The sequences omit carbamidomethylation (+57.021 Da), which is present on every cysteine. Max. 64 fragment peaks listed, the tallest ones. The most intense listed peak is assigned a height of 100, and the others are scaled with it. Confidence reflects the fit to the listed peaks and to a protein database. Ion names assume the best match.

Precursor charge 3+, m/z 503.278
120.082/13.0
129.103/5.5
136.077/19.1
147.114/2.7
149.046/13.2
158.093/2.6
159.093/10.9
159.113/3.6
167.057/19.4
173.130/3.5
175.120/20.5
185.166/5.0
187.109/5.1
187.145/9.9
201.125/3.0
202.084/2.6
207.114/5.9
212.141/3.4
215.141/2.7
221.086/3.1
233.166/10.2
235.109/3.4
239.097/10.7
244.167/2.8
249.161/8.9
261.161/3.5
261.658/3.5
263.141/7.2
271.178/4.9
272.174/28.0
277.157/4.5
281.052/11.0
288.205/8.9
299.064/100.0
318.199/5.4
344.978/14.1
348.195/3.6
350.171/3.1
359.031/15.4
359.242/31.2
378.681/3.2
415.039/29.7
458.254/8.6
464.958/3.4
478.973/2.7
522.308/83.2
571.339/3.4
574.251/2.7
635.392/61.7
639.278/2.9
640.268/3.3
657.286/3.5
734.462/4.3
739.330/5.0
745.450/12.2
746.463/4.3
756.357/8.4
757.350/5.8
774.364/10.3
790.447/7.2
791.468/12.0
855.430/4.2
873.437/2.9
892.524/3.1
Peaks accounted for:
175.120,y1 +R
288.205,y2 +L
359.242,y3 +A
522.308,y4 +Y
261.658,y4 2+
635.392,y5 +L
318.199,y5 2+
734.462,y6 +V
892.524,y8 +TG
187.109,b2 +VS
774.364,b8
873.437,b9 +V
158.093,y1-NH3
271.178,y2-NH3
756.357,b8-H2O
855.430,b9-H2O
159.113,a2
173.130,int. SI-CO
201.125,int. SI
202.084,int. NS
207.114,int. YA-CO
235.109,int. YA
249.161,int. LY-CO
277.157,int. LY
348.195,int. LYA
136.077,imm Y
Rank 1: VSINSN[Deamidated]TGVLYALR
Chance of being right: 55%
Also possible: VSIN[Deamidated]SNTGVLYALR [45%]
Source protein: Protocadherin gamma-A3 (PCDHGA3, Q9Y5H0); Residues: 505-518; Precursor neutral mass: 1506.812 Da

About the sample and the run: Sample species: Homo sapiens. Fragmentation = HCD.